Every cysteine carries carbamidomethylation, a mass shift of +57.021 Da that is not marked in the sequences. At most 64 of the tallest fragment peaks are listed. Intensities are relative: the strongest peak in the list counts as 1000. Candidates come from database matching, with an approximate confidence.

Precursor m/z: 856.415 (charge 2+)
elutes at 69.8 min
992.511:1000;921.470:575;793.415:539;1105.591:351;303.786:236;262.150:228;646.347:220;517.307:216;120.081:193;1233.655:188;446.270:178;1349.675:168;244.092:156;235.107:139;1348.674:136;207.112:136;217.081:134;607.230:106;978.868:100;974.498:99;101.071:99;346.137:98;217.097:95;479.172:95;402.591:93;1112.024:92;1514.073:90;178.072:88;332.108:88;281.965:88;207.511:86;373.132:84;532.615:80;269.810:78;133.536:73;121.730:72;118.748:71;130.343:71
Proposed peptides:
1. FSEDQLAQFEAAISR	99%
Mods: none
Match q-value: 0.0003
Protein: Hemicentin-1-like (LOC116297261, A0A6P8I0R0)
Position in protein: 622-636
Order not shown by the fragments: F1-S2, A12-I13, S14-R15
Ions assigned:
mz,ion
262.150,y2
446.270,y4
517.307,y5
646.347,y6
793.415,y7
921.470,y8
992.511,y9
1105.591,y10
1233.655,y11
1348.674,y12
235.107,b2
479.172,b4
607.230,b5
974.498,y9-H2O
217.097,b2-H2O
346.137,b3-H2O
207.112,a2
217.081,SE internal
244.092,DQ internal
332.108,SED internal
373.132,EDQ internal
101.071,imm. Q
120.081,imm. F
1349.675,y12 isotope

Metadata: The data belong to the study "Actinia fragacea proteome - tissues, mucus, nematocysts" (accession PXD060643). Organism(s): Actinia fragacea. For digestion, trypsin was used. Recorded with HCD fragmentation (instrument: Q Exactive HF).